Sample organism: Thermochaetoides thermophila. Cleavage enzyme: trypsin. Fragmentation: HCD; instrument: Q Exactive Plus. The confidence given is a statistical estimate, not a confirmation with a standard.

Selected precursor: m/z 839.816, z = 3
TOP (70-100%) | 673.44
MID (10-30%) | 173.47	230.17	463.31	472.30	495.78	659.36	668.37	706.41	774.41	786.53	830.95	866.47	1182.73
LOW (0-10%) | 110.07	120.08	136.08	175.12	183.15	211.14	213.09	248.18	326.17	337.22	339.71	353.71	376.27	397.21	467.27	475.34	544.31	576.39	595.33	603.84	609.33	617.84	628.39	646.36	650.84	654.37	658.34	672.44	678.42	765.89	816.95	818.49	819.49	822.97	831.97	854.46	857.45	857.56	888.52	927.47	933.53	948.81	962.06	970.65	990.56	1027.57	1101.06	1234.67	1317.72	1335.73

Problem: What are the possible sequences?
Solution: [TMT6plex]-LEPHLNGPFTPDLAIPLSK[TMT6plex]
Certainty: 99%

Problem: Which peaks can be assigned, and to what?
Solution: H immonium = 110.07, F immonium = 120.08, internal IP-CO = 183.15, internal IP = 211.14, internal PD = 213.09, whole tag = 230.17, internal PDL = 326.17, y4^2 = 337.22, b4^2 = 353.71, y1 = 376.27, internal PDLA = 397.21, y2 = 463.31, b6^2 = 467.27, b2 = 472.30, b7^2 = 495.78, b8^2 = 544.31, y3 = 576.39, b9-NH3^2 = 609.33, b9^2 = 617.84, b10-H2O^2 = 659.36, b10^2 = 668.37, y4 = 673.44, a4 = 678.42, b4 = 706.41, b12-NH3^2 = 765.89, b12^2 = 774.41, y5 = 786.53, b5 = 819.49, b13^2 = 830.95, b14-H2O^2 = 857.45, y6 = 857.56, b14^2 = 866.47, b6 = 933.53, y7 = 970.65, b7 = 990.56, y9 = 1182.73, b9 = 1234.67, b10-H2O = 1317.72, b10 = 1335.73

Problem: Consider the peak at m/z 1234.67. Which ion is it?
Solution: That peak, m/z 1234.67, is b9: the first 9 residues (LEPHLNGPF), charge 1+.